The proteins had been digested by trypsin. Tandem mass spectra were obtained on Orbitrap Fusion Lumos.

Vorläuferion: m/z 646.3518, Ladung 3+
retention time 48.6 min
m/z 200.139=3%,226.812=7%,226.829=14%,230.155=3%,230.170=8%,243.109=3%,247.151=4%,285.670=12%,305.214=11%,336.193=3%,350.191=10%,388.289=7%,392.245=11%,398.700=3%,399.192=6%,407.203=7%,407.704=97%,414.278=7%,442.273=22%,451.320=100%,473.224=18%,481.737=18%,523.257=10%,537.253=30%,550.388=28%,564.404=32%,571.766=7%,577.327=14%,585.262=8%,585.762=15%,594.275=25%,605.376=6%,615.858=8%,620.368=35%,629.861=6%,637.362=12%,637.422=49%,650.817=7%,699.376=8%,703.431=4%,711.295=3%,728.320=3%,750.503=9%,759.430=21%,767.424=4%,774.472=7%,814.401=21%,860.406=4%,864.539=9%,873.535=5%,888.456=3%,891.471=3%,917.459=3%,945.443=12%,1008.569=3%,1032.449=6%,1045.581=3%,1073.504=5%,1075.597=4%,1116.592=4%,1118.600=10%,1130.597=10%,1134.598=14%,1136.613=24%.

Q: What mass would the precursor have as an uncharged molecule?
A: (m/z − 1.00728) × 3 = 1936.034 Da.

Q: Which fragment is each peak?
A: 451.320 -> y1, 550.388 -> y2, 637.422 -> y3, 750.503 -> y4, 864.539 -> y5, 442.273 -> b1, 285.670 -> b2++, 699.376 -> b3, 350.191 -> b3++, 814.401 -> b4, 407.704 -> b4++, 945.443 -> b5, 473.224 -> b5++, 1073.504 -> b6, 537.253 -> b6++, 594.275 -> b7++, 650.817 -> b8++, 398.700 -> b4-H2O++, 399.192 -> b4-NH3++, 585.762 -> b7-NH3++, 414.278 -> a1, 243.109 -> int QN, 305.214 -> intact tag

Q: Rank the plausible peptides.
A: (+304.21)-HQEDMQNLSVK(+304.21)
Probability: 0.99

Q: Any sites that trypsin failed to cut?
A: None were missed.

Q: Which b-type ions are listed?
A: b1, b2, b3, b4, b5, b6, b7 and b8.